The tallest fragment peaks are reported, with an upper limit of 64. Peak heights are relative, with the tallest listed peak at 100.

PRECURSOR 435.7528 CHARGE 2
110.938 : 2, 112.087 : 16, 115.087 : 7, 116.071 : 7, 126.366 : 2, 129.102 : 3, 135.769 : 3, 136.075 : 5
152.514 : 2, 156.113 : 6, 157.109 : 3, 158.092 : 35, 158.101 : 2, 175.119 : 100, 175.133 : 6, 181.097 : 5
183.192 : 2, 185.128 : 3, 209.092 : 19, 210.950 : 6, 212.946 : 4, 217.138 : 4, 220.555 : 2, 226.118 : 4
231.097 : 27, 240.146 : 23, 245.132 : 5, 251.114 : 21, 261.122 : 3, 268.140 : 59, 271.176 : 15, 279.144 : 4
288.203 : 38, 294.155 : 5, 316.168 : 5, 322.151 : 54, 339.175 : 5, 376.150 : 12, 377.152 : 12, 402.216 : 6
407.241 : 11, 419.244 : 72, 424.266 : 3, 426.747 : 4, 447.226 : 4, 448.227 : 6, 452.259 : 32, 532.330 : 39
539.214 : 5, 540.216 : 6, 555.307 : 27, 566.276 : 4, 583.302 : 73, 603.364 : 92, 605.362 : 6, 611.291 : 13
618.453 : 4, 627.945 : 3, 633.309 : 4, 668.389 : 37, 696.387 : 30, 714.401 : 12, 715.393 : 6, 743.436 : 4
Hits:
- (pyro)-QRALMLR, probability 0.99
Modified residues: cyclisation to pyroglutamate on the N-terminus; Molecular formula: C37H67N13O9S; Monoisotopic mass: 869.4905 Da; Precursor mass error: +0.6 ppm; Intensity explained: 78%; From protein: DNA repair protein complementing XP-A cells (XPA, P23025); Stretches of unproven order: Q1-R2
Peak identities: 175.119 is y(1); 288.203 is y(2); 419.244 is y(3); 532.330 is y(4); 603.364 is y(5); 268.140 is b(2); 339.175 is b(3); 452.259 is b(4); 583.302 is b(5); 696.387 is b(6); 157.109 is y(1)-H2O; 158.092 is y(1)-NH3; 271.176 is y(2)-NH3; 402.216 is y(3)-NH3; 251.114 is b(2)-NH3; 322.151 is b(3)-NH3; 566.276 is b(5)-NH3; 240.146 is a(2); 424.266 is a(4); 555.307 is a(5); 668.389 is a(6); 426.747 is parent-H2O^2; 185.128 is int(AL); 217.138 is int(LM-CO); 245.132 is int(LM); 316.168 is int(ALM); 112.087 is immonium R-NH3

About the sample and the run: organism=Homo sapiens. Protease used: trypsin. Fragmentation mode: HCD.